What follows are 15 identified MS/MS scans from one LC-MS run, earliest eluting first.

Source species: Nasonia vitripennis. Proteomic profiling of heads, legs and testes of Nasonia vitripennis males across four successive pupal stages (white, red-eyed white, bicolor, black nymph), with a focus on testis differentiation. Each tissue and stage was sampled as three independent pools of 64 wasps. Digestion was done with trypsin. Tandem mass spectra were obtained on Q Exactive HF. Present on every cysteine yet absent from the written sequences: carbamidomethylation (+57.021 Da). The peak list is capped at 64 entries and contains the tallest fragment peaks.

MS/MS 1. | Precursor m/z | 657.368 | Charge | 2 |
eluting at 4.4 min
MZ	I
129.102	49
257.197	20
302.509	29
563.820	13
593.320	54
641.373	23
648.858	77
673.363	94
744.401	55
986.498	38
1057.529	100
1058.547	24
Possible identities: {"KKANQAPSSVQR": "90%"}
Modifications: none
Share of listed intensity explained: 80%
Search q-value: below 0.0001
What each peak is:
257.20 b2
593.32 y11++
641.37 b6
648.86 precursor-NH3++
673.36 y6
744.40 y7
986.50 y9
1057.53 y10

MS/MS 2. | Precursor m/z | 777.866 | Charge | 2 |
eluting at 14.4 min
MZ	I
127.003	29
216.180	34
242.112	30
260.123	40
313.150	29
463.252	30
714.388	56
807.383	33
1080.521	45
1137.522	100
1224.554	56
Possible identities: {"SATASGSSVQESATGSK": "90%"}
Modifications: none
Share of listed intensity explained: 75%
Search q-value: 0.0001
What each peak is:
242.11 b3-H2O
260.12 b3
313.15 b4-H2O
463.25 y5
807.38 y8
1080.52 y11
1137.52 y12
1224.55 y13

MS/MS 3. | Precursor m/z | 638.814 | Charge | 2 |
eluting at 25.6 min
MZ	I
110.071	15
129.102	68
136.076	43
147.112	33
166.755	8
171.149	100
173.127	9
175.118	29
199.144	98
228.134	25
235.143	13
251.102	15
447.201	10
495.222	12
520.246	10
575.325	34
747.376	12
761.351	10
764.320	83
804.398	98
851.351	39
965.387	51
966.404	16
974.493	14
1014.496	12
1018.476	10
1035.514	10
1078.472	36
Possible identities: {"VVLNSPGDTSCK": "99%"}
Modifications: only the fixed ones
Share of listed intensity explained: 60%
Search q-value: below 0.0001
What each peak is:
129.10 y1-H2O
147.11 y1
171.15 a2
199.14 b2
228.13 internal LN
495.22 y4
764.32 y7
851.35 y8
965.39 y9
1078.47 y10

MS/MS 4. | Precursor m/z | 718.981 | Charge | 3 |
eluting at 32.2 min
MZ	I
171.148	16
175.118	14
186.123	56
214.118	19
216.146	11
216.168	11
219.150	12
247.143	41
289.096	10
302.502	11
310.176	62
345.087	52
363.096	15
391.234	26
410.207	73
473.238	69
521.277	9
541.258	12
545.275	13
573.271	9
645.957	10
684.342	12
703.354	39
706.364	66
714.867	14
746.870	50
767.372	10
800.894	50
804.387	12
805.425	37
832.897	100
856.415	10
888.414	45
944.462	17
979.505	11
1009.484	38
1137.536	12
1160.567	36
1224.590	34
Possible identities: {"DSCQGDSGGPLHIM[+15.9949]SEGVHR": "90%"}
Modifications: oxidation on M14
Share of listed intensity explained: 38%
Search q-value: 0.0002
What each peak is:
175.12 y1
345.09 b3-H2O
363.10 b3
541.26 y9++
684.34 y6
703.35 y13++
714.87 y14-CH4SO++
746.87 y14++
800.89 y16-CH4SO++
804.39 y15++
832.90 y16++
888.41 y17-NH3++
944.46 y8

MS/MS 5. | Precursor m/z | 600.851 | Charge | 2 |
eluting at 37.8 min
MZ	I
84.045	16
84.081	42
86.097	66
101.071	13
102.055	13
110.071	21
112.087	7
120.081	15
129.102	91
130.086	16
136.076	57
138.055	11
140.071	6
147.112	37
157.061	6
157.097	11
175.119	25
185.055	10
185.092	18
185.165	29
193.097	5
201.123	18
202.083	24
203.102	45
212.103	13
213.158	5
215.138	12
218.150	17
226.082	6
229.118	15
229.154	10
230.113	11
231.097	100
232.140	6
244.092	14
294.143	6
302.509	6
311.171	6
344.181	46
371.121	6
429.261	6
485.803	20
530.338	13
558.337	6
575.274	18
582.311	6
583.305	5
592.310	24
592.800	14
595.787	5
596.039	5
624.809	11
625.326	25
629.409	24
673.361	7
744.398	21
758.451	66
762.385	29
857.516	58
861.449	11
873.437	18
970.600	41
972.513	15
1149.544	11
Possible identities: {"TELVEVNLRK": "99%"}
Modifications: none
Share of listed intensity explained: 58%
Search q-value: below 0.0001
What each peak is:
84.05 imm. E-H2O
84.08 imm. K-NH3
86.10 imm. L/I
102.06 imm. E
112.09 imm. R-NH3
129.10 y1-H2O
130.09 y1-NH3
147.11 y1
185.17 internal LV-CO
201.12 internal VE-CO
203.10 a2
213.16 internal LV
229.12 internal VE
231.10 b2
344.18 b3
429.26 y7++
485.80 y8++
530.34 y4
629.41 y5
758.45 y6
857.52 y7
970.60 y8
Apparently also in the isolation window: SNEGYVGCAVHSTVYR (3+), giving y1 175.12, b2 202.08, y5 625.33, y6 762.39, y7 861.45, y10 1149.54

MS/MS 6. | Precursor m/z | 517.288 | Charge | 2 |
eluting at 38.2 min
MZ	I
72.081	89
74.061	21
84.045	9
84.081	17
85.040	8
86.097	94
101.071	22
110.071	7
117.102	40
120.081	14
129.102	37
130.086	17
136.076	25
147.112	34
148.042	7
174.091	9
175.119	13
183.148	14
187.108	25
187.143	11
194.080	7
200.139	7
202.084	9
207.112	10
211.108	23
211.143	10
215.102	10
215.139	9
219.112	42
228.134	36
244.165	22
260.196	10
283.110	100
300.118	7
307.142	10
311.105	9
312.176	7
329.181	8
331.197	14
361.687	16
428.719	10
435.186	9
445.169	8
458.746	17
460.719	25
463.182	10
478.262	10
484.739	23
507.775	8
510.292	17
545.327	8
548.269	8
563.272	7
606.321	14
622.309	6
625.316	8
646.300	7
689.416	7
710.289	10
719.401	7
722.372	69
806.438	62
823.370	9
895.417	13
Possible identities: {"VQSIQFSPK": "99%"}
Modifications: none
Share of listed intensity explained: 44%
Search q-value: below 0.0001
What each peak is:
72.08 imm. V
84.05 imm. Q-NH3
84.08 imm. K-NH3
86.10 imm. L/I
101.07 imm. Q
120.08 imm. F
129.10 y1-H2O
130.09 y1-NH3
147.11 y1
200.14 a2
211.11 b2-NH3
228.13 b2
244.17 y2
329.18 internal QSI
331.20 y3
458.75 y8-H2O++
478.26 y4
606.32 y5
719.40 y6
806.44 y7

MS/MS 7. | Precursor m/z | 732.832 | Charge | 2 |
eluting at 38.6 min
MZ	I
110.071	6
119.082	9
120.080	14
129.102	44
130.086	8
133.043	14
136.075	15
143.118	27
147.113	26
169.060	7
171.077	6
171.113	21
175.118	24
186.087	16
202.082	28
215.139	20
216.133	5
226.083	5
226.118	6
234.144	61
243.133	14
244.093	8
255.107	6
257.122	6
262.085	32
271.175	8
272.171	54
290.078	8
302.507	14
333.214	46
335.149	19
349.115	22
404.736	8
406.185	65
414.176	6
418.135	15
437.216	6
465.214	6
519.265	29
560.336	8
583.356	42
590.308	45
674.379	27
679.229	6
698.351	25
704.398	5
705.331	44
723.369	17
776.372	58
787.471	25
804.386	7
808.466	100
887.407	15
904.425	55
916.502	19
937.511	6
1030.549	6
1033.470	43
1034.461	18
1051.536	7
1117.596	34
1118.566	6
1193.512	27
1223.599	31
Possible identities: {"GLTCEQADAIACR": "99%"}
Modifications: only the fixed ones
Share of listed intensity explained: 36%
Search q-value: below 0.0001
What each peak is:
133.04 imm. C(cam)
143.12 a2
171.11 b2
175.12 y1
335.15 y2
406.19 y3
414.18 b4-H2O
418.14 internal CEQ
519.27 y4
590.31 y5
705.33 y6
776.37 y7
887.41 y8-NH3
904.43 y8
1033.47 y9
1193.51 y10
Apparently also in the isolation window: SGGM[+15.9949]SNELNNIVSK (2+), giving y1 147.11, b3 202.08, y2 234.14, y3 333.21, b4 349.12, y5 560.34, y6 674.38, b7 679.23, y8 916.50, y9 1030.55

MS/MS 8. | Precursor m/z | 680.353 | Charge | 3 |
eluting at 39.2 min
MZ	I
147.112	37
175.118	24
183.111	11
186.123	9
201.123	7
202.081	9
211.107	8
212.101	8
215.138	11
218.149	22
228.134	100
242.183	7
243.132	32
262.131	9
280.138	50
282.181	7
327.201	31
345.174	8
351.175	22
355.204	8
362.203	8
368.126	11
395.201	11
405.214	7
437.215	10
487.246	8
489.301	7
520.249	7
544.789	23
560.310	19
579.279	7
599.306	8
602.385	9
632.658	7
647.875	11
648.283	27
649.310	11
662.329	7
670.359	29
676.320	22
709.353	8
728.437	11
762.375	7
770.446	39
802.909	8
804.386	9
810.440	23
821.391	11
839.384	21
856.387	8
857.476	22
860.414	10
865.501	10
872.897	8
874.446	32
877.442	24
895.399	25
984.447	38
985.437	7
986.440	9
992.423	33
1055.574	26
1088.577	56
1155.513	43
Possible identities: {"RPTPQEM[+15.9949]QPTSPLGTIGGR": "90%"}
Modifications: oxidation on M7
Share of listed intensity explained: 17%
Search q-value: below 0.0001
What each peak is:
175.12 y1
355.20 b3
560.31 y6
709.35 b6
770.45 y8
856.39 b7
857.48 y9
984.45 b8
1055.57 y11
Apparently also in the isolation window: AAHALDNKQPNGSMLASIAK (3+), giving y1 147.11, y2 218.15, b3 280.14, b4 351.18, y5 489.30, b6 579.28, y6 602.39

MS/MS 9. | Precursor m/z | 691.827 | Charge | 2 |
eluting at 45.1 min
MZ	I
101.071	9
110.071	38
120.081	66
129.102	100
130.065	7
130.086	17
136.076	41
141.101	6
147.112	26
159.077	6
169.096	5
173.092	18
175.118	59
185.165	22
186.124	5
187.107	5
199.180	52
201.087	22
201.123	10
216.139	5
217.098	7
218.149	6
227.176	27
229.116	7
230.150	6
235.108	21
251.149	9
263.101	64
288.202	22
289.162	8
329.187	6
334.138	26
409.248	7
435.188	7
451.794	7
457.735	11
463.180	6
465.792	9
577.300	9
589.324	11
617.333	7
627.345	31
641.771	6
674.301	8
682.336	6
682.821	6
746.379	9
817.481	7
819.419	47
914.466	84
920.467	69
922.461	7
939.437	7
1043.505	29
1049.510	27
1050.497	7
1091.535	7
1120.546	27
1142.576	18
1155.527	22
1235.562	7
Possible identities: {"FDAETETTAELR": "99%"}
Modifications: none
Share of listed intensity explained: 38%
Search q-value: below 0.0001
What each peak is:
120.08 imm. F
175.12 y1
235.11 a2
263.10 b2
288.20 y2
334.14 b3
435.19 a4
463.18 b4
589.32 y5
682.82 precursor-H2O++
819.42 y7
920.47 y8
1049.51 y9
1120.55 y10
1235.56 y11

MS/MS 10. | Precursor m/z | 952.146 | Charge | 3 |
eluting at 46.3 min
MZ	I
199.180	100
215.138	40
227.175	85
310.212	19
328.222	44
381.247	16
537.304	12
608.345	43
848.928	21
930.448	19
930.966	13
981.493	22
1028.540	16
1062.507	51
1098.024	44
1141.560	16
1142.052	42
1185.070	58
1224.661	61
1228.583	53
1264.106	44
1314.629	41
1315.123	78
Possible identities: {"LLTASSSAYTYNTEQPVKEYPHAVGK": "90%"}
Modifications: none
Share of listed intensity explained: 90%
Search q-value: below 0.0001
What each peak is:
199.18 a2
215.14 internal LT
227.18 b2
310.21 b3-H2O
328.22 b3
381.25 b4-H2O
608.35 y6
848.93 y15++
930.45 y16++
1028.54 y9
1062.51 y18++
1098.02 y19++
1141.56 y20++
1185.07 y21++
1224.66 y11
1228.58 y22++
1264.11 y23++
1314.63 y24++
1315.12 y24++ isotope

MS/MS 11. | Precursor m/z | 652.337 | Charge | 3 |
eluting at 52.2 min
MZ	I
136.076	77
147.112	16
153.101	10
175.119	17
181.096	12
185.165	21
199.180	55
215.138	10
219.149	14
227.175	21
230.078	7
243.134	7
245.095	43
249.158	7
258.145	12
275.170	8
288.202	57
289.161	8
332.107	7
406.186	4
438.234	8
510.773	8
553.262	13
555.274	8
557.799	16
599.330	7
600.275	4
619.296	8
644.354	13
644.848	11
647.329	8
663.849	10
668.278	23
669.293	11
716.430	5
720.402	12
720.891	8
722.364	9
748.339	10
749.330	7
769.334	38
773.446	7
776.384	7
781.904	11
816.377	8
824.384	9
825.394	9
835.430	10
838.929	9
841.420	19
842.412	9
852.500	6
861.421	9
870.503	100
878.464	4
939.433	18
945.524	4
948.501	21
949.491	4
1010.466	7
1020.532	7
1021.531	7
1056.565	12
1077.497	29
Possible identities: {"NDKNQIGAPM[+15.9949]PGTVIDIR": "90%"}
Modifications: oxidation on M10
Share of listed intensity explained: 27%
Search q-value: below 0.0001
What each peak is:
175.12 y1
230.08 b2
258.15 internal GTV
288.20 y2
557.80 y10++
600.28 b5
716.43 y6
773.45 y7
824.38 b8-NH3
825.39 b16-H2O++
841.42 b8
852.50 y8-H2O
870.50 y8

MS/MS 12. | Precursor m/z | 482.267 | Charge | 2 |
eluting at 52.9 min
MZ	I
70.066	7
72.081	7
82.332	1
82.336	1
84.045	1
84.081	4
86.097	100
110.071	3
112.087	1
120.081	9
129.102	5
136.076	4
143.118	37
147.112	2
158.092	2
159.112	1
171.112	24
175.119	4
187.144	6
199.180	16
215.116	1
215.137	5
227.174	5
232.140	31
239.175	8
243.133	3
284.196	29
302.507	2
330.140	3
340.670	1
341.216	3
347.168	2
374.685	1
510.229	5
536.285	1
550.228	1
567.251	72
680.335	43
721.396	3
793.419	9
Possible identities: {"GIILGYDGR": "99%"}
Modifications: none
Share of listed intensity explained: 84%
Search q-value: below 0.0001
What each peak is:
86.10 imm. L/I
112.09 imm. R-NH3
136.08 imm. Y
143.12 a2
158.09 y1-NH3
171.11 b2
175.12 y1
199.18 internal II-CO
215.12 y2-NH3
227.17 internal II
232.14 y2
284.20 b3
330.14 y3-NH3
340.67 y6++
347.17 y3
510.23 y4
550.23 y5-NH3
567.25 y5
680.34 y6
793.42 y7

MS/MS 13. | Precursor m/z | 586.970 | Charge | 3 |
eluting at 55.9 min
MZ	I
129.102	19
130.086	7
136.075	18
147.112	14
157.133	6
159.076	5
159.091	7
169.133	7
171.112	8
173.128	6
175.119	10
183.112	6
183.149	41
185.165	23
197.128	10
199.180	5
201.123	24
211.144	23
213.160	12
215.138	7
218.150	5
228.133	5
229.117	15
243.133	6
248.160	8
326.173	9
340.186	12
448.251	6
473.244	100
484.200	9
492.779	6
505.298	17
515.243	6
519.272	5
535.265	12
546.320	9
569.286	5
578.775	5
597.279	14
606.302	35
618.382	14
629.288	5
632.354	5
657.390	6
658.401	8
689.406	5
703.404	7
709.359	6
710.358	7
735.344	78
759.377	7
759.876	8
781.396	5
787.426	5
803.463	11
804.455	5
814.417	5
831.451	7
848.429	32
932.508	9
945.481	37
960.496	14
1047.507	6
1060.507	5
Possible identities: {"ASENLNPTENAISAVTK": "90%"}
Modifications: none
Share of listed intensity explained: 16%
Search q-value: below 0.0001
What each peak is:
129.10 y1-H2O
130.09 y1-NH3
147.11 y1
159.08 b2
201.12 y4-NH3++
248.16 y2
505.30 y5
515.24 b5
618.38 y6
629.29 b6
803.46 y8
932.51 y9
Apparently also in the isolation window: LDPLEACISR (2+), giving y1 175.12, b2 229.12, b3 326.17, y4 535.27, y5 606.30, y6 735.34, y7 848.43, y8 945.48, y9 1060.51

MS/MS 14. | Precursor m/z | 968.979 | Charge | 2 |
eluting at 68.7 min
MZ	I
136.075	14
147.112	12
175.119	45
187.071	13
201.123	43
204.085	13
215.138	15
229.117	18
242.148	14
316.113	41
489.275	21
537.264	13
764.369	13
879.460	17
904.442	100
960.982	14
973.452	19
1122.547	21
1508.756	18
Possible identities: {"GEEILCLQDKFDSLNR": "90%"}
Modifications: only the fixed ones
Share of listed intensity explained: 38%
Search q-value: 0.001
What each peak is:
175.12 y1
187.07 b2
316.11 b3
489.28 y4
879.46 y7
1122.55 y9
1508.76 y12

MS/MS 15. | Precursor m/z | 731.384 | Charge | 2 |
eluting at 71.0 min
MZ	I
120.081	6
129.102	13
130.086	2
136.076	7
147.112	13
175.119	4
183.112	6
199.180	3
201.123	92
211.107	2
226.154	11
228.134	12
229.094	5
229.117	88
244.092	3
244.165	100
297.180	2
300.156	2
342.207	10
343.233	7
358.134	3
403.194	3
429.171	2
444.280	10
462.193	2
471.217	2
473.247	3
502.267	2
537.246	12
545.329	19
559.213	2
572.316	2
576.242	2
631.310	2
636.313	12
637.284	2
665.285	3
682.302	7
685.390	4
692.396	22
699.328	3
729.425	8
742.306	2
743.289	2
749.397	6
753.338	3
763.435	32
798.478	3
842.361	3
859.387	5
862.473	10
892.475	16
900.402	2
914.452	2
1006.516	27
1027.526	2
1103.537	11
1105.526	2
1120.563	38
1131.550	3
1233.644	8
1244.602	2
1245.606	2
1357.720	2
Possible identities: {"DLLNNEAFTTVPK": "99%"}
Modifications: none
Share of listed intensity explained: 80%
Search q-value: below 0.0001
What each peak is:
120.08 imm. F
129.10 y1-H2O
130.09 y1-NH3
147.11 y1
201.12 a2
211.11 b2-H2O
226.15 y2-H2O
228.13 internal LN
229.09 internal NN
229.12 b2
244.09 internal NE
244.17 y2
343.23 y3
358.13 internal NNE
429.17 internal NNEA
444.28 y4
471.22 internal LNNE
545.33 y5
682.30 b6-NH3
692.40 y6
699.33 b6
753.34 b7-NH3
763.44 y7
892.48 y8
900.40 b8-NH3
1006.52 y9
1103.54 y10-NH3
1120.56 y10
1233.64 y11
Apparently also in the isolation window: SDIGEVLLVGGM[+15.9949]TR (2+), giving y1 175.12, y5 537.25, y6 636.31, y7 749.40, y8 862.47